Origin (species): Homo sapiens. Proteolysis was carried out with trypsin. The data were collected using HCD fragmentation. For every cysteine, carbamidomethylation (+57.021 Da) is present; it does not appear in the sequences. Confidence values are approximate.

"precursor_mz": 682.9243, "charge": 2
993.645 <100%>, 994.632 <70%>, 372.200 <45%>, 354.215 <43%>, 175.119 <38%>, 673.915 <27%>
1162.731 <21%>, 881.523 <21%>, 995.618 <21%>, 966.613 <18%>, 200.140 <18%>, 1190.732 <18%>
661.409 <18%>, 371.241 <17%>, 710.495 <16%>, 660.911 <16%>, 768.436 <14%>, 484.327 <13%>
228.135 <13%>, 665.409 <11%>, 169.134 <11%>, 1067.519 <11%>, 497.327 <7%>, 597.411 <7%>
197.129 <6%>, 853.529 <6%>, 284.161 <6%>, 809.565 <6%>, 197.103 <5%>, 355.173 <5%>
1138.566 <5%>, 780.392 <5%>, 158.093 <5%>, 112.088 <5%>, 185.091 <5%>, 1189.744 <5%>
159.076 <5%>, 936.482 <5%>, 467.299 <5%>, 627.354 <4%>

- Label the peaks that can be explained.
  immonium R-NH3 112.088
y(1)-NH3 158.093
b(2) 159.076
int(PV-CO) 169.134
y(1) 175.119
int(PS) 185.091
int(PV) 197.129
int(PSV) 284.161
y(3)-NH3 354.215
b(4)-NH3 355.173
y(3) 371.241
b(4) 372.200
y(4)-NH3 467.299
y(4) 484.327
y(9)^2 497.327
y(5) 597.411
precursor-H2O^2 673.915
y(6) 710.495
b(8) 768.436
y(7) 809.565
a(9) 853.529
b(9) 881.523
y(9) 993.645
a(12) 1162.731
y(11)-NH3 1189.744
b(12) 1190.732

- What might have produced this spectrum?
  GTGRPSVLLLPVR
Confidence: very strong, 99%

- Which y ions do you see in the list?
  y1, y3, y4, y5, y6, y7 and y9.